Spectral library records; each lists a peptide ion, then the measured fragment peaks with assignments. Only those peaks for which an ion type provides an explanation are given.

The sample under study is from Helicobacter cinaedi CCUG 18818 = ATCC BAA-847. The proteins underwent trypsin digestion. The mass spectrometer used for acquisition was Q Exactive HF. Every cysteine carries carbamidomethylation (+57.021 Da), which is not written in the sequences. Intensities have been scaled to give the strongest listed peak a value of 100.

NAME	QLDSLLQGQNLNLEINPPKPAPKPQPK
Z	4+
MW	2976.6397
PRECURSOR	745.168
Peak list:
(186.087 27) int. QG
(200.139 61) int. NL-CO
(214.155 29) a(2)
(228.134 71) int. NL
(242.150 37) b(2)
(244.166 58) y(2)
(323.208 45) int. PPK
(339.166 25) b(3)-H2O
(357.177 57) b(3)
(427.179 24) b(4)-NH3
(469.277 41) y(4)
(539.282 43) b(5)-H2O
(540.272 40) b(5)-NH3
(557.292 39) b(5)
(592.861 100) y(11) 2+
(649.883 37) y(12) 2+
(652.368 30) b(6)-H2O
(670.376 24) b(6)
(706.426 27) y(13) 2+
(770.943 56) y(14) 2+
(827.492 53) y(15) 2+
(862.512 62) y(8)
(884.509 61) y(16) 2+
(1087.665 34) y(10)
(1184.717 86) y(11)
(1298.753 28) y(12)
Chance of being right: 99%

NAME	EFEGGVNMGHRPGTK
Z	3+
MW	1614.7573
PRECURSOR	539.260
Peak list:
(102.055 30) a(1)
(110.071 18) immonium H
(120.081 100) immonium F
(129.102 71) y(1)-H2O
(130.086 16) y(1)-NH3
(147.112 18) y(1)
(214.119 13) int. VN
(249.123 59) a(2)
(259.108 25) b(2)-H2O
(376.716 13) y(7) 2+
(402.234 33) y(4)
(490.738 12) y(9)-NH3 2+
(499.254 23) y(9) 2+
(558.335 20) y(5)
(577.295 17) y(11) 2+
(597.294 25) y(12)-NH3 2+
(605.809 82) y(12) 2+
(661.324 30) y(13)-H2O 2+
(670.333 26) y(13) 2+
(695.392 18) y(6)
(752.414 58) y(7)
(883.450 24) y(8)
(997.498 23) y(9)
Chance of being right: 99%

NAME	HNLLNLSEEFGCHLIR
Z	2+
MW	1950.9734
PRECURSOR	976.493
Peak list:
(110.072 73) immonium H
(175.119 18) y(1)
(200.138 12) int. NL-CO
(224.115 8) a(2)
(228.134 16) int. NL
(235.082 15) b(2)-NH3
(252.109 100) b(2)
(288.202 7) y(2)
(341.218 9) int. NLL
(347.182 52) b(3)-H2O
(365.193 43) b(3)
(401.287 6) y(3)
(450.283 7) a(4)
(478.276 21) b(4)
(575.295 12) b(5)-NH3
(592.321 22) b(5)
(705.403 13) b(6)
(755.397 14) y(6)
(902.463 20) y(7)
(967.979 16) parent-NH3 2+
(1031.511 20) y(8)
(1032.500 11) b(9)-H2O
(1160.552 23) y(9)
(1247.579 63) y(10)
(1360.670 27) y(11)
(1457.678 10) y(12)-NH3
(1474.710 50) y(12)
(1587.799 34) y(13)
(1700.881 20) y(14)
(1701.877 24) y(14) isotope
(1814.913 6) y(15)
Chance of being right: 99%

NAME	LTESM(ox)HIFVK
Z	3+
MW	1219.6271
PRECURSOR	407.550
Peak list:
(110.072 41) immonium H
(120.081 64) immonium F
(129.102 100) y(1)-H2O
(130.087 39) y(1)-NH3
(147.113 59) y(1)
(187.144 15) a(2)
(246.182 13) y(2)
(393.250 9) y(3)
(643.395 10) y(5)
(813.462 14) y(7)-CH4SO
Chance of being right: 99%

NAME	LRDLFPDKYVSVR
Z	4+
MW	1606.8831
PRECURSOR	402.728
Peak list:
(120.081 100) immonium F
(175.119 22) y(1)
(185.092 8) int. PD-CO
(213.087 8) int. PD
(253.166 8) b(2)-NH3
(361.221 18) y(3)
(385.218 49) b(3)
(442.277 26) y(4)-H2O
(460.288 22) y(4)
(470.309 19) a(4)
(482.267 20) y(8) 2+
(498.303 44) b(4)
(623.351 37) y(5)
(751.445 20) y(6)
(866.475 20) y(7)
Chance of being right: 99%